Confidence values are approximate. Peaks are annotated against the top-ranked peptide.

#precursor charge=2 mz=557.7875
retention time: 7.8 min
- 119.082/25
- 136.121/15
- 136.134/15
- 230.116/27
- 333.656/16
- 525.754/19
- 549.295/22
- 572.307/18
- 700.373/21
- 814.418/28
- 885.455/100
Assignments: y(8) = 885.455 | y(7) = 814.418 | b(2) = 230.116 | y(6) = 700.373
ID: TQANQNSPVR
Confidence: probable, 90%
Alternative assignments: nothing close
Chemical formula: C44H75N17O17; Bond coverage: 3 of 9; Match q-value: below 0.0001

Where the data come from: The protease used was trypsin. Tandem mass spectra were obtained on Orbitrap Exploris 480 by means of HCD fragmentation.